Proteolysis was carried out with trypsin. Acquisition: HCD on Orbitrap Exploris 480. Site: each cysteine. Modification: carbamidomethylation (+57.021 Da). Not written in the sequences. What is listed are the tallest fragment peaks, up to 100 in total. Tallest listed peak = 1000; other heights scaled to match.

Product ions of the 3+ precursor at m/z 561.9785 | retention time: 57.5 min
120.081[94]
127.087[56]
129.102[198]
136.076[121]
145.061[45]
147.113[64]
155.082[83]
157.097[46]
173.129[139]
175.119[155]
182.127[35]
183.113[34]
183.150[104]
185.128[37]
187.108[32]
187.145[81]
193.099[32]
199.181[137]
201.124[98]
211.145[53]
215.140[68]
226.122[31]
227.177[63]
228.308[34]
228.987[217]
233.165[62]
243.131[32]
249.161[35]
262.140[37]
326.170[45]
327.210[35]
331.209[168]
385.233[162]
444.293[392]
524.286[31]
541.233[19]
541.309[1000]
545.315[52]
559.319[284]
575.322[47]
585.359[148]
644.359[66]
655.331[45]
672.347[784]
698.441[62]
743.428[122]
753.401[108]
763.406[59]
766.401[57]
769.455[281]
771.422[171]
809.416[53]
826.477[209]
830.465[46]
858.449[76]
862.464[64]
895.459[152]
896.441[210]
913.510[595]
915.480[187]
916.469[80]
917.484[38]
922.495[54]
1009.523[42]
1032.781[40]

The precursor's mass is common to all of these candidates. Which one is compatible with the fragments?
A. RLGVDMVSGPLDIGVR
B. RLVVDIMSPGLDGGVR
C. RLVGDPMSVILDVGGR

Answer: A
Matched b and y ions stand at 14 for A, 2 for B and 2 for C.

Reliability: 99%
Fragment assignments:
127.087 → b2-NH3(2+)
129.102 → internal-GV-CO
145.061 → internal-SG
155.082 → internal-GP
157.097 → internal-GV
175.119 → y1
183.150 → internal-PL-CO
187.108 → internal-VS
211.145 → internal-PL
326.170 → internal-PLD
327.210 → b3
331.209 → y3
385.233 → y7(2+)
444.293 → y4
524.286 → b5-NH3
541.309 → b5
559.319 → y5
644.359 → a6
672.347 → b6
743.428 → a7
753.401 → b7-H2O
769.455 → y7
771.422 → b7
826.477 → y8
858.449 → b8
913.510 → y9
915.480 → b9